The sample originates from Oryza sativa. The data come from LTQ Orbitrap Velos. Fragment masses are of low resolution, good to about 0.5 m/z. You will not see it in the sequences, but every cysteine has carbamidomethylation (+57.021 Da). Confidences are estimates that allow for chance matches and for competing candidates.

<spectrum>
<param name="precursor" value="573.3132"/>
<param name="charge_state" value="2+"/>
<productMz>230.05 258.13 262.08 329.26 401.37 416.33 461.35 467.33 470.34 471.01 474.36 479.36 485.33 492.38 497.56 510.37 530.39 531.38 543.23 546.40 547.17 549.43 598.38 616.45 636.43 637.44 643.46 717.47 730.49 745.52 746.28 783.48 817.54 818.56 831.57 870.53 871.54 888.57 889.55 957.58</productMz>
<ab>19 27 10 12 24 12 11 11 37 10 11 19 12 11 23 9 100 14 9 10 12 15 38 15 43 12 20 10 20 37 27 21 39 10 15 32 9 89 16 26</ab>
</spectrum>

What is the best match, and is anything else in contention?
- TRASSNINLK[Acetyl] [fairly confident, 95%]

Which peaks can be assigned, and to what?
888.57,y8
817.54,y7
258.13,b2
957.58,b9
730.49,y6 or b7
643.46,y5
479.36,b9^2
889.55,y8 M+1
329.26,b3
416.33,y3 or b4
485.33,b5-H2O
818.56,y7 M+1

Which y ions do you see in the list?
y5, y7 and y8.

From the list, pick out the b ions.
b2, b3 and b9.

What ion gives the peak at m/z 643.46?
mz=643.46; ion=y5; description=the last 5 residues (NINLK), charge 1+